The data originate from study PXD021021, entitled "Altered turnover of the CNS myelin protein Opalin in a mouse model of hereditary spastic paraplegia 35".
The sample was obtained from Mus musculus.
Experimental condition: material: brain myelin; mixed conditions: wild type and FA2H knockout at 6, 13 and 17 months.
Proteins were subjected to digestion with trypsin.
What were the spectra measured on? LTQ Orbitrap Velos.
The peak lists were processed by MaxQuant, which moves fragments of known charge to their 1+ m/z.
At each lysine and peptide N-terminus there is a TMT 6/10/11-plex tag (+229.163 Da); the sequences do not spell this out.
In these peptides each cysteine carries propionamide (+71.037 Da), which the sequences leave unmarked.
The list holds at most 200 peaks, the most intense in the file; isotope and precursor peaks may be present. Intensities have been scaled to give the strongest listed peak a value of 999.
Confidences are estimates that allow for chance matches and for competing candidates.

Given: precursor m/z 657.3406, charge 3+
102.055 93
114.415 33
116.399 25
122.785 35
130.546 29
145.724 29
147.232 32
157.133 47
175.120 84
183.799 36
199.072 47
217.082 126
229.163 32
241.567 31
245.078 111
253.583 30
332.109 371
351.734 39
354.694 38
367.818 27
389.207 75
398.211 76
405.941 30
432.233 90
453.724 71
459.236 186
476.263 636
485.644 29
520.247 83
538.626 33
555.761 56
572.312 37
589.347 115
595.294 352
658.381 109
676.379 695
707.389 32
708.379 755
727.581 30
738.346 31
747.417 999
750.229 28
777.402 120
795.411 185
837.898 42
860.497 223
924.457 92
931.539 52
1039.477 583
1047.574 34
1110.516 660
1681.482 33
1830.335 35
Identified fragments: imm. E at 102.055, y1 at 175.120, internal SE-H2O at 199.072, internal SE at 217.082, internal ED at 245.078, internal SED at 332.109, b2 at 432.233, y4-NH3 at 459.236, y4 at 476.263, y5 at 589.347, b3 at 595.294, y6 at 676.379, b4 at 708.379, y7 at 747.417, b5-H2O at 777.402, b5 at 795.411, y8 at 860.497, b6 at 924.457, y9 at 931.539, b7 at 1039.477, b8 at 1110.516
Peptide call: SDYISEDALASLPGFR
Chance of being right: 99%
Next best: none
Elemental formula: C85[13C]4H137N20[15N]O29; Monoisotopic mass: 1968.9996 Da; Intensity explained: 83%; Backbone bonds with an ion: 12 of 15; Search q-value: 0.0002; Species: Mus musculus; Order taken from the database: S1-D2, P13-F15